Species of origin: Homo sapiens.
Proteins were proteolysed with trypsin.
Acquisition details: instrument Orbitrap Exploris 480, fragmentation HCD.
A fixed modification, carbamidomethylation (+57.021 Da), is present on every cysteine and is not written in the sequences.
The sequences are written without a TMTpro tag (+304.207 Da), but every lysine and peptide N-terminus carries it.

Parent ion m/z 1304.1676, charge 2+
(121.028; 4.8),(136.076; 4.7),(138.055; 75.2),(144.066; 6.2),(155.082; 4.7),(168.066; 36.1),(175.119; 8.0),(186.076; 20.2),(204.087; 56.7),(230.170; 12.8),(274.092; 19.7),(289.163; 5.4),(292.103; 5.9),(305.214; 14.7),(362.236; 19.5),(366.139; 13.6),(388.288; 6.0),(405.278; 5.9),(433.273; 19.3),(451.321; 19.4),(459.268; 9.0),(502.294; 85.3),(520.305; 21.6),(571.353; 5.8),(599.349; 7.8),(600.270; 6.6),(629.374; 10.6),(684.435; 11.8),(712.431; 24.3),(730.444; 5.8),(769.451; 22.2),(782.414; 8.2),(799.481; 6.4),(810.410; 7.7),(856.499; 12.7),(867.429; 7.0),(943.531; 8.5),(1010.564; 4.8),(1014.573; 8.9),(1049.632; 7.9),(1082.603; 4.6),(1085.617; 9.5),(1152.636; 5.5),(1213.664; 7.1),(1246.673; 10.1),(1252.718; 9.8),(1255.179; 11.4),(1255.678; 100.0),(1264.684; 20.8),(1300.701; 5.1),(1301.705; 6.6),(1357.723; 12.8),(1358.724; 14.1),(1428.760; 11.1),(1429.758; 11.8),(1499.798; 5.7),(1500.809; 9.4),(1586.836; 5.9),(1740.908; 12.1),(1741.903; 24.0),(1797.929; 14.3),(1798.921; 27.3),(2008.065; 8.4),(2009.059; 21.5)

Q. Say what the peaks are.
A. 175.119 -> y_1 | 289.163 -> y_3 | 305.214 -> intact tag | 362.236 -> b_1 | 405.278 -> a_2 | 433.273 -> b_2 | 459.268 -> y_5 | 502.294 -> b_3-H3PO4 | 599.349 -> b_4-H3PO4 | 600.270 -> b_3 | 629.374 -> y_7 | 712.431 -> b_5-H3PO4 | 769.451 -> b_6-H3PO4 | 782.414 -> a_5 | 799.481 -> y_9 | 810.410 -> b_5 | 856.499 -> y_10 | 867.429 -> b_6 | 943.531 -> y_11 | 1010.564 -> b_9-H3PO4 | 1014.573 -> y_12 | 1085.617 -> y_13 | 1152.636 -> b_11-H3PO4 | 1213.664 -> y_15 | 1255.179 -> p-H3PO4 2+ | 1300.701 -> y_16 | 1301.705 -> y_16 iso1 | 1357.723 -> y_17 | 1358.724 -> y_17 iso1 | 1428.760 -> y_18 | 1429.758 -> y_18 iso1 | 1499.798 -> y_19 | 1500.809 -> y_19 iso1 | 1586.836 -> y_20 | 1740.908 -> y_22 | 1741.903 -> y_22 iso1 | 1797.929 -> y_23 | 1798.921 -> y_23 iso1 | 2008.065 -> y_25

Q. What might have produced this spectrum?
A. GAS(ph)PLGPGSAAGSGAAASGGLGLGLGGR (very strong, 99%)